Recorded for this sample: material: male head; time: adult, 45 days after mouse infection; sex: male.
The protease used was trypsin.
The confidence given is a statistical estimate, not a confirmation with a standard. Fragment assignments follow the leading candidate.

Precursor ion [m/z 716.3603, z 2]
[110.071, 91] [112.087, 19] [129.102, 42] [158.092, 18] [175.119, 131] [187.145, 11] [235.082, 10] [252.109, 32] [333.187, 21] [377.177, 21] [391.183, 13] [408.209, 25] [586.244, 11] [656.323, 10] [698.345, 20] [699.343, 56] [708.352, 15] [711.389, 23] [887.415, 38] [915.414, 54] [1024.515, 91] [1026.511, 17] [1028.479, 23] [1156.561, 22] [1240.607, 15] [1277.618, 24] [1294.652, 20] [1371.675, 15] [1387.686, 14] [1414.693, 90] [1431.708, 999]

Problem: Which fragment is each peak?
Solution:
imm H 110.071
imm R-NH3 112.087
y1-NH3 158.092
y1 175.119
b2-NH3 235.082
b2 252.109
b3-NH3 391.183
b3 408.209
y6 711.389
a8 887.415
b8 915.414
y9 1024.515
b10 1156.561
y11 1294.652
p 1431.708

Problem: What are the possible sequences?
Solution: HNRPSEGHLQTR 0.99